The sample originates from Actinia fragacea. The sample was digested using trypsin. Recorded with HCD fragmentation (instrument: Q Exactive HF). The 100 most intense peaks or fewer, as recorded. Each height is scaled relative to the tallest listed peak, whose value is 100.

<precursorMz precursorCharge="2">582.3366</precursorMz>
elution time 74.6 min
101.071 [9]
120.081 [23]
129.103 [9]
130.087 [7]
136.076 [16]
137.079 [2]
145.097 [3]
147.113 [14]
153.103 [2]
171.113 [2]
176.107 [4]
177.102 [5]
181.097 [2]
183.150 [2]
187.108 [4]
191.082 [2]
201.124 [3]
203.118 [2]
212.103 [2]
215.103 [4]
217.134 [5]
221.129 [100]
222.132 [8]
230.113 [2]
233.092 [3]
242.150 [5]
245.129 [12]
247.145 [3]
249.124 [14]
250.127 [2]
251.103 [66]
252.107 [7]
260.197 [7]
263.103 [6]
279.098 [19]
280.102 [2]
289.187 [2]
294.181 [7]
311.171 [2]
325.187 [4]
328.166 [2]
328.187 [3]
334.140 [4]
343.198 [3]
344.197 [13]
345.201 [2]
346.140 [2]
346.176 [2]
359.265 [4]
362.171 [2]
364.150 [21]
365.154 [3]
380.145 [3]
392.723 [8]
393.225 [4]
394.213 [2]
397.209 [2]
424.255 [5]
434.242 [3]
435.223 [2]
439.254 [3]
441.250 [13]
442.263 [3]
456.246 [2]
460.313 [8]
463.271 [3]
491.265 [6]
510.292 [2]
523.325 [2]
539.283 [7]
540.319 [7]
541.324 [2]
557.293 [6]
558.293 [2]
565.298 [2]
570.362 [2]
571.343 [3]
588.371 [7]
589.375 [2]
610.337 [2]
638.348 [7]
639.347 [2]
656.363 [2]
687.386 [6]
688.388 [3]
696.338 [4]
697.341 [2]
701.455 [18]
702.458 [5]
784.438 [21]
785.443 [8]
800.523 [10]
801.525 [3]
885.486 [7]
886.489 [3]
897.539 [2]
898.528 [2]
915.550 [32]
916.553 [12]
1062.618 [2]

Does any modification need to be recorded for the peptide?
The answer is no.

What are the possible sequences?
{"TFDVLQTVLK": "99%"}

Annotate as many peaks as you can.
101.071 is Q immonium, 120.081 is F immonium, 129.103 is y1-18, 130.087 is y1-17, 147.113 is y1, 187.108 is DV-28 internal, 201.124 is TV internal, 212.103 is QT-18 internal, 215.103 is DV internal, 221.129 is a2, 222.132 is a2 isotope, 230.113 is QT internal, 242.150 is LQ internal, 249.124 is b2, 250.127 is b2 isotope, 260.197 is y2, 263.103 is FD internal, 325.187 is LQT-18 internal, 328.187 is DVL internal, 343.198 is LQT internal, 346.140 is b3-18, 359.265 is y3, 362.171 is FDV internal, 364.150 is b3, 365.154 is b3 isotope, 442.263 is VLQT internal, 456.246 is DVLQ internal, 460.313 is y4, 570.362 is y5-18, 571.343 is y5-17, 588.371 is y5, 589.375 is y5 isotope, 701.455 is y6, 702.458 is y6 isotope, 800.523 is y7, 801.525 is y7 isotope, 897.539 is y8-18, 898.528 is y8-17, 915.550 is y8, 916.553 is y8 isotope, 1062.618 is y9